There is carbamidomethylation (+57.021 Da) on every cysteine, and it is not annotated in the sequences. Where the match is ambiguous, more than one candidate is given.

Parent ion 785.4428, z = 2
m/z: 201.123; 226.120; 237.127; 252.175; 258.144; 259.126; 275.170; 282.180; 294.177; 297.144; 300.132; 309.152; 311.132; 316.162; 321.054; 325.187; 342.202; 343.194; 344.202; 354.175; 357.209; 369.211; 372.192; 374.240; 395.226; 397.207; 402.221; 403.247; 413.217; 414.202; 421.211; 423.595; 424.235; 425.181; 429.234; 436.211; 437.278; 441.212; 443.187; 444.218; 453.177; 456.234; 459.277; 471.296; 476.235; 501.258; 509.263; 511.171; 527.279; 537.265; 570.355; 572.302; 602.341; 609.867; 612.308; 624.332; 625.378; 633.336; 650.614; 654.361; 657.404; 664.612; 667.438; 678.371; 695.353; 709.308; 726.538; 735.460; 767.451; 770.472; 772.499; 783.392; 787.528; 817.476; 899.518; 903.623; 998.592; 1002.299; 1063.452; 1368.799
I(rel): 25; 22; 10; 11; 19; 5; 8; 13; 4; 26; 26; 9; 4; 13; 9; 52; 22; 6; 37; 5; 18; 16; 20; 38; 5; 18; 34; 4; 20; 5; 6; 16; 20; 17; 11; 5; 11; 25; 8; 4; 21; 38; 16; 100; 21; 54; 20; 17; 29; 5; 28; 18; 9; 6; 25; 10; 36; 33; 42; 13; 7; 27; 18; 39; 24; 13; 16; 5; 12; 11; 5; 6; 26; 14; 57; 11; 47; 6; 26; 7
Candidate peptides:
1. SLGSNIVEISVPVGAK (0.99)
Formula: C69H120N18O23
Precursor mass error: -4.0 ppm
Intensity explained: 32%
Cleavages seen: 10 of 15
Interpreted peaks: 275.170 (y3) | 374.240 (y4) | 471.296 (y5) | 570.355 (y6) | 657.404 (y7) | 770.472 (y8) | 899.518 (y9) | 998.592 (y10) | 201.123 (b2) | 258.144 (b3) | 572.302 (b6) | 357.209 (y4-NH3) | 441.212 (b5-H2O) | 783.392 (b8-NH3) | 325.187 (PVGA internal) | 342.202 (IVE internal) | 429.234 (VEIS internal)

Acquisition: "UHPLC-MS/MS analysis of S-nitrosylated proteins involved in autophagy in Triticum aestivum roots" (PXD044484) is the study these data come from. Sample source (organism): Triticum aestivum. Conditions of this sample: strain: Kazanskaya Yubileinaya; material: root tips; extract: water-soluble proteins, in-gel trypsin digest of excised gel band. enzyme=trypsin. The mass spectrometer used for acquisition was timsTOF Pro 2.